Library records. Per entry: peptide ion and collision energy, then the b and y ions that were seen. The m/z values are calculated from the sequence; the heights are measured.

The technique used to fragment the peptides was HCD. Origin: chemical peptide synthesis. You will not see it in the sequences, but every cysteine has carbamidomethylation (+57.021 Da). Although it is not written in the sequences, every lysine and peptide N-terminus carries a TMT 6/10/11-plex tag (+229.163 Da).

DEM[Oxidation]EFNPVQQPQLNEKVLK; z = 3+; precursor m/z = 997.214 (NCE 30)
- 345.197  230 "b1"
- 376.276  400 "y1"
- 473.347  200 "y4 2+"
- 474.240  210 "b2"
- 489.360  230 "y2"
- 537.868  80 "y5 2+"
- 588.428  130 "y3"
- 594.889  140 "y6 2+"
- 621.275  60 "b3"
- 651.431  120 "y7 2+"
- 715.461  20 "y8 2+"
- 750.318  170 "b4"
- 763.987  999 "y9 2+"
- 828.016  130 "y10 2+"
- 892.046  140 "y11 2+"
- 897.386  120 "b5"
- 941.580  40 "y12 2+"
- 945.686  70 "y4"
- 990.106  280 "y13 2+"
- 1011.429  460 "b6"
- 1047.128  50 "y14 2+"
- 1074.729  50 "y5"
- 1108.482  20 "b7"
- 1120.662  30 "y15 2+"
- 1185.183  10 "y16 2+"
- 1188.772  110 "y6"
- 1201.607  10 "b16 2+"
- 1207.550  80 "b8"
- 1251.141  20 "b17 2+"
- 1301.856  50 "y7"
- 1307.683  30 "b18 2+"
- 1335.609  50 "b9"
- 1429.914  20 "y8"
- 1463.667  50 "b10"
- 1526.967  220 "y9"
- 1655.026  30 "y10"
- 1783.084  20 "y11"

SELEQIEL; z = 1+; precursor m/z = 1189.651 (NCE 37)
- 317.202  240 "b1"
- 446.245  999 "b2"
- 559.329  460 "b3"
- 688.371  869 "b4"
- 816.430  689 "b5"
- 929.514  110 "b6"
- 1058.557  50 "b7"

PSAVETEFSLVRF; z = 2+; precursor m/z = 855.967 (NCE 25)
- 322.187  150 "y2"
- 414.255  183 "b2"
- 485.292  316 "b3"
- 584.361  316 "b4"
- 713.403  350 "b5"
- 768.440  533 "y6"
- 773.427  999 "b12 2+"
- 814.451  166 "b6"
- 943.493  400 "b7"
- 998.531  416 "y8"
- 1127.573  150 "y9"
- 1226.642  166 "y10"
- 1290.678  150 "b10"

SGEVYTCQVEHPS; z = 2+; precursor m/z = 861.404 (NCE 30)
- 203.103  350 "y2"
- 340.162  250 "y3"
- 469.204  80 "y4"
- 503.266  120 "b3"
- 602.335  240 "b4"
- 760.356  999 "b11 2+"
- 765.398  280 "b5"
- 866.446  220 "b6"
- 1026.476  90 "b7"
- 1154.535  260 "b8"
- 1253.603  160 "b9"
- 1382.646  460 "b10"

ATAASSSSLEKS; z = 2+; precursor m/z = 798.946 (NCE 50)
- 301.207  999 "b1"
- 402.255  859 "b2"
- 463.308  200 "y2"
- 473.292  709 "b3"
- 544.329  420 "b4"
- 592.350  90 "y3"
- 631.361  220 "b5"
- 705.434  50 "y4"
- 718.393  90 "b6"
- 805.425  100 "b7"
- 879.498  30 "y6"
- 892.457  70 "b8"

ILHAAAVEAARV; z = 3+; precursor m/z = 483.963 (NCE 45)
- 274.187  20 "y2"
- 297.202  559 "b3 2+"
- 332.721  170 "b4 2+"
- 343.254  490 "b1"
- 345.224  20 "y3"
- 368.239  70 "b5 2+"
- 403.758  20 "b6 2+"
- 416.262  100 "y4"
- 456.338  999 "b2"
- 545.304  160 "y5"
- 593.397  80 "b3"
- 644.373  50 "y6"
- 664.434  10 "b4"
- 715.410  70 "y7"
- 786.447  60 "y8"
- 857.484  20 "y9"

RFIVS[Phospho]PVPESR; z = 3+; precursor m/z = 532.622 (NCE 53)
- 175.119  579 "y1"
- 193.639  829 "b1 2+"
- 244.627  50 "y4 2+"
- 262.151  999 "y2"
- 267.173  340 "b2 2+"
- 323.716  220 "b3 2+"
- 373.250  60 "b4 2+"
- 386.271  260 "b1"
- 391.194  140 "y3"
- 488.246  579 "y4"
- 533.340  150 "b2"
- 587.315  60 "y5"
- 646.424  110 "b3"
- 684.367  110 "y6"
- 745.492  20 "b4"

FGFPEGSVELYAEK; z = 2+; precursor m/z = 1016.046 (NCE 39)
- 376.276  789 "y1"
- 377.239  470 "b1"
- 434.260  999 "b2"
- 505.318  350 "y2"
- 576.355  430 "y3"
- 581.328  749 "b3"
- 584.327  30 "y8 2+"
- 678.381  30 "b4"
- 739.419  270 "y4"
- 807.424  120 "b5"
- 852.503  140 "y5"
- 864.445  50 "b6"
- 951.477  90 "b7"
- 981.545  90 "y6"
- 1050.546  50 "b8"
- 1080.614  30 "y7"
- 1179.588  90 "b9"
- 1224.667  40 "y9"
- 1292.672  40 "b10"
- 1450.763  50 "y11"